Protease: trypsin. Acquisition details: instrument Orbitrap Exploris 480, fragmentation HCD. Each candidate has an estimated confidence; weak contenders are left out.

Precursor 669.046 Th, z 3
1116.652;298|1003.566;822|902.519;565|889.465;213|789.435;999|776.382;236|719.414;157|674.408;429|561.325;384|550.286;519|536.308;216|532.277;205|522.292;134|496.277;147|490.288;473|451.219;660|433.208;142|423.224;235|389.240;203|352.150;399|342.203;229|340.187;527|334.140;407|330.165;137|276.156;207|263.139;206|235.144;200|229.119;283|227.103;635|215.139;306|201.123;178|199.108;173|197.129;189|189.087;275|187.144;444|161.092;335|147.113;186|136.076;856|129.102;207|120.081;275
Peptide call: TSYVVPEILTLDLATLEK [90%]
PTMs: none
Elemental formula: C92H153N19O30
Theoretical neutral mass: 2004.1031 Da
Fragment ions:
1116.652;298 y10|1003.566;822 y9|902.519;565 y8|889.465;213 b8|789.435;999 y7|776.382;236 b7|719.414;157 y13-H2O²⁺|674.408;429 y6|561.325;384 y5|550.286;519 b5|536.308;216 none|532.277;205 b5-H2O|522.292;134 a5|496.277;147 none|490.288;473 y4|451.219;660 b4|433.208;142 b4-H2O|423.224;235 a4|389.240;203 y3|352.150;399 b3|342.203;229 int LDL|340.187;527 int PEI|334.140;407 b3-H2O|330.165;137 int TLD|276.156;207 y2|263.139;206 int YV|235.144;200 int YV-CO|229.119;283 int LD|227.103;635 int PE|215.139;306 int LT|201.123;178 int LD-CO|199.108;173 int PE-CO|197.129;189 int VP|189.087;275 b2|187.144;444 int LT-CO|161.092;335 a2|147.113;186 y1|136.076;856 Imm-Y|129.102;207 y1-H2O|120.081;275 none